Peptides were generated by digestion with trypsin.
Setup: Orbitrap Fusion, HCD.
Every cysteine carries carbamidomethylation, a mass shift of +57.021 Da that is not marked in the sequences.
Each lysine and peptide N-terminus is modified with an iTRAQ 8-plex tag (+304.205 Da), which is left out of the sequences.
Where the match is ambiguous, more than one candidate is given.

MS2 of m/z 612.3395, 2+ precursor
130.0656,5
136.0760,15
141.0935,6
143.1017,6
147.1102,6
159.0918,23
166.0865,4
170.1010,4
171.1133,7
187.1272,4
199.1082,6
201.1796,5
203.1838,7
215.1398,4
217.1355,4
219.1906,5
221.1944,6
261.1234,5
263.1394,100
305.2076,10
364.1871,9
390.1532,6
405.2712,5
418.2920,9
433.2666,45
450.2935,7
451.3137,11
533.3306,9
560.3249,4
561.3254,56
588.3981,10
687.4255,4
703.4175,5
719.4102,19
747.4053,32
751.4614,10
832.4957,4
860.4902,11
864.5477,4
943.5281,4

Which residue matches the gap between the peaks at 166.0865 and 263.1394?
The peaks are 97.0529 apart, matching proline (P) with residue mass 97.0528.

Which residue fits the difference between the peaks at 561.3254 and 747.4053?
Measured gap 186.0799 versus residue mass 186.0793: a match to tryptophan (W).

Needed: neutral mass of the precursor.
From (m/z − 1.00728) × 2 we get 1222.664 Da.

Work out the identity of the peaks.
159.0918: immonium W; 166.0865: y_1; 171.1133: int(TP-CO); 199.1082: int(TP); 215.1398: int(IT); 263.1394: y_2; 364.1871: y_3; 405.2712: a_1; 433.2666: b_1; 533.3306: a_2; 561.3254: b_2; 719.4102: a_3; 747.4053: b_3; 832.4957: a_4; 860.4902: b_4; 943.5281: b_5-H2O

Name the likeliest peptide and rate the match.
QQWITPF - near certain

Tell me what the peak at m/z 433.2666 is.
Ion: b_1. m/z: 433.2666. Corresponds to the first residue (Q), charge 1+.